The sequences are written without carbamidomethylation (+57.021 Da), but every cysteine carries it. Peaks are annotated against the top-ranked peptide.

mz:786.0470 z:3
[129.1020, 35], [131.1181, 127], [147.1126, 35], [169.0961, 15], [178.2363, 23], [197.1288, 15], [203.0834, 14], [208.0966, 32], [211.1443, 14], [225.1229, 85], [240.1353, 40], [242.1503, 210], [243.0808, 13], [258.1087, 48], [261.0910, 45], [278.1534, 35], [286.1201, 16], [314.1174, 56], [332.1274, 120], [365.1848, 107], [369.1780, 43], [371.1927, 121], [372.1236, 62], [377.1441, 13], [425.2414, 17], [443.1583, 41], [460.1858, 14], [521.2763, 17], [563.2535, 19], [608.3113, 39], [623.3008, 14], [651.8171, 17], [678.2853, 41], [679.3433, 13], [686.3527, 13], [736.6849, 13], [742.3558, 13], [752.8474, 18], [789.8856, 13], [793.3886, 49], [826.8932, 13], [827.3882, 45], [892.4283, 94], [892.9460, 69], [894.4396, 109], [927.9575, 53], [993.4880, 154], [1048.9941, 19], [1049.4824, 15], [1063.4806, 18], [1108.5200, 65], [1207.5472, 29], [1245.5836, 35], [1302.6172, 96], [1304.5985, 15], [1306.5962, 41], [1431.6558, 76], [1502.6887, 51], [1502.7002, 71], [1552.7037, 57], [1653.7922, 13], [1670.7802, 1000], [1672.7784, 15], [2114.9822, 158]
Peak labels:
1670.7802  y17
242.1503  b2
2114.9822  y21
371.1927  b3
332.1274  internal EMA
894.4396  y9
365.1848  y3
1302.6172  y13
892.4283  y18^2
225.1229  b2-17
1431.6558  y14
1108.5200  y11
314.1174  internal EMA-18
927.9575  y19^2
1502.6887  y15
793.3886  y8
258.1087  internal QE
261.0910  internal EM
827.3882  y17-17^2
369.1780  internal PAAE
240.1353  internal PAA
608.3113  y6
129.1020  y1-18
1245.5836  y12
147.1126  y1
278.1534  y2
563.2535  internal PAAEGH
1048.9941  y21-18^2
651.8171  y13^2
521.2763  y5
1049.4824  y21-17^2
169.0961  internal PA
211.1443  internal LP
623.3008  y12^2
203.0834  internal MA
460.1858  internal QEMA
243.0808  internal EM-18
679.3433  y7
826.8932  y17-18^2
686.3527  b6
Ranking:
1) LQEMALPAAEGHDVTNASGVSMK - almost certain, 99%
Mods: none | Molecular formula: C98H162N28O35S2 | Monoisotopic mass: 2355.1199 Da | Mass error: -0.3 ppm | Intensity explained: 77% | Backbone bonds with an ion: 18 of 22 | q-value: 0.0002 | Protein: Centrosomin isoform X1 (LOC113501081, A0A7E5WBV2) | Location: 27-49 | Taxon: Trichoplusia ni | Observed mass: 2355.119 Da

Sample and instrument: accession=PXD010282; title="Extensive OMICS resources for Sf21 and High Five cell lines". The study's record names Spodoptera frugiperda and Trichoplusia ni. Sample conditions: strain: High Five; material: cells; extract: tryptic peptides, high pH reversed-phase prefractionated; method: MaxQuant Andromeda peak list, HCD FTMS. Proteins were subjected to digestion with trypsin. These are deconvoluted peaks, so an ion of higher charge, the precursor included, can appear at its 1+ m/z.